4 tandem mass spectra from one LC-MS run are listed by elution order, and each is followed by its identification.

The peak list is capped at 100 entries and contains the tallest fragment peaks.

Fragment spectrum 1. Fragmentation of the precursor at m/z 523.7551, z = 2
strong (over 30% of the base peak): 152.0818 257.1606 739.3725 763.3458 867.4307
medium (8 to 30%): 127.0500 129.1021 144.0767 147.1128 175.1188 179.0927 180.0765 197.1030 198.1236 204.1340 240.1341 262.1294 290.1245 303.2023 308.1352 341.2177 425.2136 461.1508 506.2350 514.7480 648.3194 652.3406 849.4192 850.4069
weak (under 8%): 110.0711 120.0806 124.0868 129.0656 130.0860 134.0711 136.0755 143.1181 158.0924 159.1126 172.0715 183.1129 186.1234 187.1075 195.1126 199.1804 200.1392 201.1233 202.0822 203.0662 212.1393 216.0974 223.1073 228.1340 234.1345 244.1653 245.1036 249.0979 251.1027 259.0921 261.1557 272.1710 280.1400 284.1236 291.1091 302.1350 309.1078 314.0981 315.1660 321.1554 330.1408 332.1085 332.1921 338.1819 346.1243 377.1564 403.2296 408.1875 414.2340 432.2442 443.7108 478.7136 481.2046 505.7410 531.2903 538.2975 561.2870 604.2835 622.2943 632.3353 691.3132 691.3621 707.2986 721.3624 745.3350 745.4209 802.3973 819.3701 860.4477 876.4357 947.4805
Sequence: [+42.0106]-HQSNISYR
ID confidence: 0.99
Other contenders: n/a
Mass error: +1.5 ppm
Annotated peaks: 152.0818 -> a(1); 739.3725 -> y(6); 867.4307 -> y(7); 175.1188 -> y(1); 290.1245 -> b(2)-H2O; 425.2136 -> y(3); 308.1352 -> b(2); 180.0765 -> b(1); 514.7480 -> parent-H2O 2+; 850.4069 -> y(7)-NH3; 652.3406 -> y(5); 849.4192 -> y(7)-H2O; 110.0711 -> H immonium; 321.1554 -> y(2)-NH3; 291.1091 -> b(2)-NH3; 158.0924 -> y(1)-NH3; 136.0755 -> Y immonium; 408.1875 -> y(3)-NH3; 280.1400 -> a(2); 201.1233 -> IS internal; 338.1819 -> y(2); 202.0822 -> SN internal; 721.3624 -> y(6)-H2O; 228.1340 -> NI internal; 538.2975 -> y(4); 223.1073 -> SY-CO internal; 200.1392 -> NI-CO internal; 604.2835 -> b(5)-H2O; 251.1027 -> SY internal; 691.3132 -> b(6)-H2O; 377.1564 -> b(3)-H2O; 330.1408 -> QSN internal; 315.1660 -> SNI internal; 622.2943 -> b(5); 216.0974 -> QS internal; 183.1129 -> IS-H2O internal

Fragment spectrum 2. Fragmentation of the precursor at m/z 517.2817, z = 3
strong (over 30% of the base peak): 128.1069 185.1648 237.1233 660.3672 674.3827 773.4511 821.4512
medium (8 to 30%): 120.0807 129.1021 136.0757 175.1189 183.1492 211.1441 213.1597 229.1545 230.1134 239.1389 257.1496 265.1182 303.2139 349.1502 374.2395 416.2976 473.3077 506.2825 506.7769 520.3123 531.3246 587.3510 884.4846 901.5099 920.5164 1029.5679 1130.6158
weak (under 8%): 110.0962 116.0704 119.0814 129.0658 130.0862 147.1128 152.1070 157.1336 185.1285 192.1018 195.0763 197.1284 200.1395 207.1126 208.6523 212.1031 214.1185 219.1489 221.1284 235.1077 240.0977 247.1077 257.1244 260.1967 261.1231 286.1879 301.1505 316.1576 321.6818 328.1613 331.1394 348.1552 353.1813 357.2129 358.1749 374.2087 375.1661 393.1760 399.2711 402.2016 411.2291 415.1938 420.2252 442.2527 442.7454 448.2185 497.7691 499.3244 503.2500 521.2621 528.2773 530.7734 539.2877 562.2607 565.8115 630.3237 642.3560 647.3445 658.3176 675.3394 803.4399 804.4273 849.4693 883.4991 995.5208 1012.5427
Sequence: [+42.0106]-LTYTQQLEDLKR
ID confidence: 0.99
Other contenders: n/a
Mass error: +5.5 ppm
Annotated peaks: 128.1069 -> a(1); 660.3672 -> y(5); 773.4511 -> y(6); 237.1233 -> TY-CO internal; 416.2976 -> y(3); 175.1189 -> y(1); 531.3246 -> y(4); 901.5099 -> y(7); 136.0757 -> Y immonium; 239.1389 -> b(2)-H2O; 229.1545 -> a(2); 884.4846 -> y(7)-NH3; 265.1182 -> TY internal; 257.1496 -> b(2); 1130.6158 -> y(9); 230.1134 -> TQ internal; 506.7769 -> y(8)-NH3 2+; 1029.5679 -> y(8); 506.2825 -> y(8)-H2O 2+; 303.2139 -> y(2); 503.2500 -> b(4)-H2O; 402.2016 -> b(3)-H2O; 1012.5427 -> y(8)-NH3; 565.8115 -> y(9) 2+; 642.3560 -> y(5)-H2O; 357.2129 -> DLK internal; 247.1077 -> TY-H2O internal; 521.2621 -> b(4); 442.7454 -> y(7)-NH3 2+; 375.1661 -> YTQ-H2O internal; 883.4991 -> y(7)-H2O; 442.2527 -> y(7)-H2O 2+; 358.1749 -> TQQ internal; 257.1244 -> QQ internal; 647.3445 -> y(10) 2+; 321.6818 -> y(5)-H2O 2+; 393.1760 -> YTQ internal; 212.1031 -> TQ-H2O internal; 286.1879 -> y(2)-NH3; 208.6523 -> y(3) 2+; 399.2711 -> y(3)-NH3; 200.1395 -> y(3)-NH3 2+

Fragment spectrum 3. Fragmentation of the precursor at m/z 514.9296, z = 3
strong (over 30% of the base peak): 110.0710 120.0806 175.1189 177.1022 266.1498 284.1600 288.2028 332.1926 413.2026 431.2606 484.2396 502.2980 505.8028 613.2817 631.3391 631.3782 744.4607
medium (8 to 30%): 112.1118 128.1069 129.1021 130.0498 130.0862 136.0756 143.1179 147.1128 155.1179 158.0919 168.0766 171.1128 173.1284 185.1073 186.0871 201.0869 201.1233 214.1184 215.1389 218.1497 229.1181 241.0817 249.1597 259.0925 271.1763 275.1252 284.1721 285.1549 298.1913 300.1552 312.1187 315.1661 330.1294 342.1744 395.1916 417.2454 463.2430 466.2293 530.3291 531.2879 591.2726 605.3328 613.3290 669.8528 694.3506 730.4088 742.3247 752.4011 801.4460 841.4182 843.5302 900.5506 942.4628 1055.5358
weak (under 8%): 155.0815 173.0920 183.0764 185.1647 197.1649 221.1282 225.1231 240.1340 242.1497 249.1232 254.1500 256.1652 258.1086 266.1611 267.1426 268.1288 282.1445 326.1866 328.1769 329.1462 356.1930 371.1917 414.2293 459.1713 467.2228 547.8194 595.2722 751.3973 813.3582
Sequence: [+42.0106]-LQEAEEAVEAVNAK
ID confidence: 0.99
Other contenders: n/a
Mass error: +6.2 ppm
Annotated peaks: 631.3391 -> y(6); 413.2026 -> b(3); 502.2980 -> y(5); 332.1926 -> y(3); 484.2396 -> b(4); 266.1498 -> b(2)-H2O; 284.1600 -> b(2); 613.2817 -> b(5); 431.2606 -> y(4); 742.3247 -> b(6); 285.1549 -> AVN internal; 129.1021 -> y(1)-H2O; 730.4088 -> y(7); 128.1069 -> a(1); 613.3290 -> y(6)-H2O; 218.1497 -> y(2); 315.1661 -> y(3)-NH3; 147.1128 -> y(1); 143.1179 -> AV-CO internal; 330.1294 -> EAE internal; 300.1552 -> EAV internal; 201.0869 -> EA internal; 229.1181 -> VE internal; 201.1233 -> y(2)-NH3; 466.2293 -> b(4)-H2O; 186.0871 -> NA internal; 395.1916 -> b(3)-H2O; 241.0817 -> EE-H2O internal; 312.1187 -> EAE-H2O internal; 130.0862 -> y(1)-NH3; 214.1184 -> VN internal; 158.0919 -> NA-CO internal; 259.0925 -> EE internal; 171.1128 -> AV internal; 801.4460 -> y(8); 282.1445 -> EAV-H2O internal; 173.0920 -> EA-CO internal; 183.0764 -> EA-H2O internal; 459.1713 -> EAEE internal; 256.1652 -> a(2); 813.3582 -> b(7); 595.2722 -> b(5)-H2O; 356.1930 -> AVNA internal; 329.1462 -> QEA internal; 371.1917 -> AVEA internal; 258.1086 -> QE internal

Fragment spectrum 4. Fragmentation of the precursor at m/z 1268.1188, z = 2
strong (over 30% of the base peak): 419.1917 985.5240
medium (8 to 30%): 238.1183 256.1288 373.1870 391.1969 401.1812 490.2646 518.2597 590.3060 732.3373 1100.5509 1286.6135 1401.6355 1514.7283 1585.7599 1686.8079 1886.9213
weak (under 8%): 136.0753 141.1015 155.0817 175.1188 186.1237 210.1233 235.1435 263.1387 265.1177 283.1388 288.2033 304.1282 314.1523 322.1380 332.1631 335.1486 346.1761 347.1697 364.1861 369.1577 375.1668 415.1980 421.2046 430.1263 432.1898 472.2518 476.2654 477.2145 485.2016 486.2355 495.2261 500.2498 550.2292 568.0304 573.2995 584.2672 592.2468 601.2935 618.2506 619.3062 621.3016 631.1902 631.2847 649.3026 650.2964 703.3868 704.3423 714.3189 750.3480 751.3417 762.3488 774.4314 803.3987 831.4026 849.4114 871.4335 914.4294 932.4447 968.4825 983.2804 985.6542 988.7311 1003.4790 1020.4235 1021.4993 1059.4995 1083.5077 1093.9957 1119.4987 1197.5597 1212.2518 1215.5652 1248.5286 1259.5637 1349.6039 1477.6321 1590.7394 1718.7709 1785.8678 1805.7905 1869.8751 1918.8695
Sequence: PGTYVMTVTAIDADDPNALNGMLR
ID confidence: 0.99
Other contenders: n/a
Mass error: +3.4 ppm
Annotated peaks: 985.5240 -> y(9); 419.1917 -> b(4); 256.1288 -> b(3); 518.2597 -> b(5); 1686.8079 -> y(16); 391.1969 -> a(4); 1100.5509 -> y(10); 1401.6355 -> y(13); 490.2646 -> a(5); 1286.6135 -> y(12); 732.3373 -> b(7)-H2O; 401.1812 -> b(4)-H2O; 238.1183 -> b(3)-H2O; 1514.7283 -> y(14); 1886.9213 -> y(18); 1585.7599 -> y(15); 590.3060 -> y(5); 649.3026 -> b(6); 175.1188 -> y(1); 476.2654 -> y(4); 500.2498 -> b(5)-H2O; 1785.8678 -> y(17); 155.0817 -> b(2); 831.4026 -> b(8)-H2O; 750.3480 -> b(7); 288.2033 -> y(2); 774.4314 -> y(7); 703.3868 -> y(6); 631.2847 -> b(6)-H2O; 621.3016 -> a(6); 314.1523 -> VMT-H2O internal; 1215.5652 -> y(11); 932.4447 -> b(9)-H2O; 849.4114 -> b(8); 322.1380 -> GTY internal; 364.1861 -> TYV internal; 263.1387 -> YV internal; 235.1435 -> YV-CO internal; 265.1177 -> TY internal; 136.0753 -> Y immonium; 332.1631 -> VMT internal; 346.1761 -> TYV-H2O internal; 283.1388 -> PNA internal; 495.2261 -> TYVM internal; 421.2046 -> GTYV internal; 1197.5597 -> y(11)-H2O; 1021.4993 -> b(10); 304.1282 -> GTY-H2O internal

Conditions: This one is from Homo sapiens. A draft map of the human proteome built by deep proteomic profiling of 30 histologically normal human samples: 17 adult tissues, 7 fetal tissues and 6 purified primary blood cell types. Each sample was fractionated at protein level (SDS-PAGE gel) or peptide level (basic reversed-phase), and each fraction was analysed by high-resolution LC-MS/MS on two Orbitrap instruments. Conditions of this sample: clinical group: histologically normal; time: adult; material: heart; extract: SDS-PAGE gel protein fractionation; method: gel fractionation, LTQ Orbitrap Elite; fraction: 07. Proteins were subjected to digestion with trypsin. Fragmentation by HCD.